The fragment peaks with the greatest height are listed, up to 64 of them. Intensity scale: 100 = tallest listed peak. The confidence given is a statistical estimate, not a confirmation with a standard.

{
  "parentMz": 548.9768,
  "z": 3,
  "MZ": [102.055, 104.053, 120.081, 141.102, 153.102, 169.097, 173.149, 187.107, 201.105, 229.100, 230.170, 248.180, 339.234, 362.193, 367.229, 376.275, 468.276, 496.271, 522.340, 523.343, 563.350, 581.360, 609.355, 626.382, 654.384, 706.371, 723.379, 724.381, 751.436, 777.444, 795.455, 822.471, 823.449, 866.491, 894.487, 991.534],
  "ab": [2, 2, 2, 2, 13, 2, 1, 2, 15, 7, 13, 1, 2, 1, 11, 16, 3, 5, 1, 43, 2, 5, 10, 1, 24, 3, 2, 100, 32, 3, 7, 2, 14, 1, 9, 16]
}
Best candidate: (tmt)-HELDVAPMFK(tmt), almost certain, 99%
Mods: a TMT 6/10/11-plex tag on the N-terminus and a TMT 6/10/11-plex tag on K10 | Elemental formula: C70[13C]8H123N15[15N]2O19S | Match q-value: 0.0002 | Source protein: Probable succinyl-diaminopimelate desuccinylase (dapE, Q931I4) | Protein positions: 226-235
Identified fragments: 102.06 (imm E); 104.05 (imm M); 120.08 (imm F); 141.10 (int. AP-CO); 169.10 (int. AP); 201.11 (int. PM-CO); 229.10 (int. PM); 230.17 (tag ion); 339.23 (a1); 367.23 (b1); 376.28 (y1); 468.28 (a2); 496.27 (b2); 523.34 (y2); 581.36 (a3); 609.36 (b3); 654.38 (y3); 706.37 (b4-H2O); 724.38 (b4); 751.44 (y4); 795.46 (a5); 822.47 (y5); 823.45 (b5); 866.49 (a6); 894.49 (b6); 991.53 (b7)

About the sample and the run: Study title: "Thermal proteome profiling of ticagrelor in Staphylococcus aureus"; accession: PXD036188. This one is from Staphylococcus aureus. The peptides come from proteins digested with trypsin. Spectrometer: Q Exactive.